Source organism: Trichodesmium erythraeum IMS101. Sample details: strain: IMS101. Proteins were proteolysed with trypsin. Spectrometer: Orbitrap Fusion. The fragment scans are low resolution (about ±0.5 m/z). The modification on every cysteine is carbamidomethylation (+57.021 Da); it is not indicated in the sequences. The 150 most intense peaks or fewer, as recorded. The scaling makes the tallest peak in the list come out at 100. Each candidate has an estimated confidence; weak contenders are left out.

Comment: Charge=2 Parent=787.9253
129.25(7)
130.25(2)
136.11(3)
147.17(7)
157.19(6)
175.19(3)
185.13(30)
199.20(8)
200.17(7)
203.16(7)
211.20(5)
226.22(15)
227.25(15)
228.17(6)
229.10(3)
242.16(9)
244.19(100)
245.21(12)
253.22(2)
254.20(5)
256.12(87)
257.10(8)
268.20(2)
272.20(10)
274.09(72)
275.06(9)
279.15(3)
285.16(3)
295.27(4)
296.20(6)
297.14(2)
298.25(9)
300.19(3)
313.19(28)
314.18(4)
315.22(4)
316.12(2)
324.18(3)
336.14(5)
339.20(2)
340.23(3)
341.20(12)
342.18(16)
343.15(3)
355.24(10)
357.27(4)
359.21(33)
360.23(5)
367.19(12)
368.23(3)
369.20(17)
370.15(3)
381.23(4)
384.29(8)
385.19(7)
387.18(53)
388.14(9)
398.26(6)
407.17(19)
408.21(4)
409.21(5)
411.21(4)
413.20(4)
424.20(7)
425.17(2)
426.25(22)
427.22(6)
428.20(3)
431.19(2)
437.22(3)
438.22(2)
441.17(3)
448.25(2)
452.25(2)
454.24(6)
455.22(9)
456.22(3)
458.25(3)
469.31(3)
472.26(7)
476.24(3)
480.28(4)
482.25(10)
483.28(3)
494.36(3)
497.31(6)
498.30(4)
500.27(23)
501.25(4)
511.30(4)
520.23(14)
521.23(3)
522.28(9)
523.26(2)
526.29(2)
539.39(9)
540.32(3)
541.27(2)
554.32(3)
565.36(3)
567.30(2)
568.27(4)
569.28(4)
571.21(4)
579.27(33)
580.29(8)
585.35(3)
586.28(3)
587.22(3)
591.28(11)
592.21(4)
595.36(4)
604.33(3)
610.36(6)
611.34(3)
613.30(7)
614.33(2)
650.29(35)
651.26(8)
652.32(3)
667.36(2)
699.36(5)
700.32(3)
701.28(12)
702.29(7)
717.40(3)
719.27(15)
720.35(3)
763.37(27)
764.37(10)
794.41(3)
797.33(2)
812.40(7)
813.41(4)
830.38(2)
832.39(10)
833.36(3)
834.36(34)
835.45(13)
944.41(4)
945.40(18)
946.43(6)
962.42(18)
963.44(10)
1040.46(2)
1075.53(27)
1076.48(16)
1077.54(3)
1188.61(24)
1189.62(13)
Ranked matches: {"DSAILLQAIAGYDPK": "99%"}
Modified residues: none; Theoretical neutral mass: 1573.8352 Da; Matched intensity: 58%; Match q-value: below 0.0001; Order taken from the database: D1-A3
Annotated peaks: 136.11: imm(Y), 147.17: y(1), 185.13: b(2)-H2O, 226.22: y(2)-H2O, 244.19: y(2), 256.12: b(3)-H2O, 274.09: b(3), 341.20: y(3)-H2O, 342.18: y(3)-NH3, 359.21: y(3), 360.23: y(3)+i, 369.20: b(4)-H2O, 370.15: b(4)-H2O+i, 387.18: b(4), 388.14: b(4)+i, 472.26: a(5), 482.25: b(5)-H2O, 483.28: b(5)-H2O+i, 500.27: b(5), 501.25: b(5)+i, 522.28: y(4), 523.26: y(4)+i, 579.27: y(5), 580.29: y(5)+i, 585.35: a(6), 595.36: b(6)-H2O, 613.30: b(6), 614.33: b(6)+i, 650.29: y(6), 651.26: y(6)+i, 763.37: y(7), 764.37: y(7)+i, 794.41: b(8)-H2O, 812.40: b(8), 813.41: b(8)+i, 834.36: y(8), 835.45: y(8)+i, 962.42: y(9), 963.44: y(9)+i, 1075.53: y(10), 1076.48: y(10)+i, 1188.61: y(11), 1189.62: y(11)+i